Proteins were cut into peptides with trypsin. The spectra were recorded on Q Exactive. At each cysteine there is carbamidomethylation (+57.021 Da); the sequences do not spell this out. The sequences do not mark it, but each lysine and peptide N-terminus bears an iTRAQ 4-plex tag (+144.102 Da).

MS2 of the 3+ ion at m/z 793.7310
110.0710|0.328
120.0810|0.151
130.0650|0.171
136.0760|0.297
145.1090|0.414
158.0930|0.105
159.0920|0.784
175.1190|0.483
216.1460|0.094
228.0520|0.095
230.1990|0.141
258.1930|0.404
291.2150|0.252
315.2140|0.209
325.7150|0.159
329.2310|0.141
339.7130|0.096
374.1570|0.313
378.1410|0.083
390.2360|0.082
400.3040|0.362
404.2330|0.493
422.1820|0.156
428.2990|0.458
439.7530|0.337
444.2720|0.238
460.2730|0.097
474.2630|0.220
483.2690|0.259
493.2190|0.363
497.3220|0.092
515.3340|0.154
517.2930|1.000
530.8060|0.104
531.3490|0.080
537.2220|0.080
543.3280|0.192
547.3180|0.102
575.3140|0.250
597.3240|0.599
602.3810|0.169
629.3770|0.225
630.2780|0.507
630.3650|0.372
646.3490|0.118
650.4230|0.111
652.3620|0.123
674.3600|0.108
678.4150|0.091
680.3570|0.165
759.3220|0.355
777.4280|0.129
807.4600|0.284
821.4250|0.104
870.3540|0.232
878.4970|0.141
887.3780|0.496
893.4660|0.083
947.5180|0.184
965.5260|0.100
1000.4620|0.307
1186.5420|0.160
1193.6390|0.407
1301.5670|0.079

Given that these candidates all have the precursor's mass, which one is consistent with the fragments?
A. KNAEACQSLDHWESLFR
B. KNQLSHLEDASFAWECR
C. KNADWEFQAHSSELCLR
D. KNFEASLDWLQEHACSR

Answer: D
Looking at matched b and y ions, we get 3 for A, 2 for B, 3 for C and 20 for D.

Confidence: 99%
Annotation:
y1	175.12
y3	422.18
y4	493.22
y5	630.28
y6	759.32
y7	887.38
y8	1000.46
y9	1186.54
y10	1301.57
b2	531.35
b3	678.42
b3^2	339.71
b4	807.46
b4^2	404.23
b5	878.50
b5^2	439.75
b6	965.53
b6^2	483.27
b8	1193.64
b8^2	597.32
y1-NH3	158.09
y7-NH3	870.35
b6-H2O	947.52
b6-H2O^2	474.26
b7-H2O^2	530.81
a3	650.42
imm(H)	110.07
imm(F)	120.08
imm(W)	159.09
cleaved tag	145.11